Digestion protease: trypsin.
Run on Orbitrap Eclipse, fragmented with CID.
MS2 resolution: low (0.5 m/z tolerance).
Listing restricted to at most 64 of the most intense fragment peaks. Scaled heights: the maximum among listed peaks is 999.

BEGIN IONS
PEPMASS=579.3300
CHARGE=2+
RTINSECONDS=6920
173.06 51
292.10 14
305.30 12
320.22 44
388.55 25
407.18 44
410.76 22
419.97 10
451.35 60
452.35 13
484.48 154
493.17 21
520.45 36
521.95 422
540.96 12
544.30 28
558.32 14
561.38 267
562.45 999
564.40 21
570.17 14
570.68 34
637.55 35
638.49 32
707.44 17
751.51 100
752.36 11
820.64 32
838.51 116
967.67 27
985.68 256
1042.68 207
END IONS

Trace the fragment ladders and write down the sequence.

The precursor appears at m/z 579.3300 with charge 2+; its neutral mass is 1156.645 Da.

Beginning at water plus a proton (19.018), read the y ions from the C-terminus:
y2 173.06: +154.04 = tentatively G + P, order unknown
y3 320.22: +147.16 = F
y4 407.18: +86.96 = S
y5 520.45: +113.27 = L/I
The gap from the last y ion to the whole peptide (MH+) is 637.20, which corresponds to tentatively F + W, or M(+15.99) + W, after taking off the terminal +304.21, order unknown

From the N-terminus, the b series, with one proton (1.007) as its origin:
b? 751.51: +750.50 = an unassigned stretch
b? 838.51: +87.00 = S
b? 985.68: +147.17 = F
b? 1042.68: +57.00 = G
MH+ less water exceeds the last b ion by 96.96, corresponding to P

Partial sequence: (637.20 Da)LSFGP. Mass does not tell L from I, so L stands for either.

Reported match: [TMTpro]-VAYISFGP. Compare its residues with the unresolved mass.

[TMTpro]-VAY weighs 637.376, for the gap of 637.20.
The peptide's calculated mass is 1156.645 Da.

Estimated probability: 99%
Assigned peaks: y2 = 173.06, y3 = 320.22, y4 = 407.18, y5 = 520.45, b4 = 751.51, b4+i = 752.36, b5-H2O = 820.64, b5 = 838.51, b6-H2O = 967.67, b6 = 985.68, b7 = 1042.68